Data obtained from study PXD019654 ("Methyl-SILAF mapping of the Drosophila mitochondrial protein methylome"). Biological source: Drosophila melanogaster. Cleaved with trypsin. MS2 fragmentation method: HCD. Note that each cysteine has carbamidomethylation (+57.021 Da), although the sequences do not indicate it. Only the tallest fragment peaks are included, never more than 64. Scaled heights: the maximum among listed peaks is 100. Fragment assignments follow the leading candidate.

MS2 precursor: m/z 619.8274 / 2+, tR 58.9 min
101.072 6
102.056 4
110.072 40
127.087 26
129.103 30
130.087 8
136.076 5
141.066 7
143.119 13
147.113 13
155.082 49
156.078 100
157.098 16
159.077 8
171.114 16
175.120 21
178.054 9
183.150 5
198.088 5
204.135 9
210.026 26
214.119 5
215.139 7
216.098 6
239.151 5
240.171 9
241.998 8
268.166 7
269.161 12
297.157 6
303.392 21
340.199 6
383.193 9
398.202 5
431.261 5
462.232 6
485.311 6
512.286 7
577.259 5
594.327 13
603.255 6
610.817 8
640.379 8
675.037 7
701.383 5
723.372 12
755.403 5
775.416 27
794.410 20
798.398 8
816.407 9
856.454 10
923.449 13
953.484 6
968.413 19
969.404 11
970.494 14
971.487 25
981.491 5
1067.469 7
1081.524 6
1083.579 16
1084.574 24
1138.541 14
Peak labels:
y1 156.078
y2 269.161
y3 340.199
y5 512.286
y6 640.379
y7 755.403
y8 856.454
y9 971.487
y10 1084.574
b2 155.082
b3 268.166
b4 383.193
b10 970.494
b11 1083.579
y9-H2O 953.484
a2 127.087
a3 240.171
precursor-H2O²⁺ 610.817
imm(H) 110.072
Proposed peptide: GPIDTDKTAAIH [99%]
PTMs: none
Calculated monoisotopic mass: 1237.6303 Da
Bonds covered: 9 of 11
From protein: ATP synthase subunit beta, mitochondrial (ATPsynbeta, Q05825)
Protein positions: 133-144
Precursor neutral mass: 1237.640 Da
Cleavage: one end was not made by the enzyme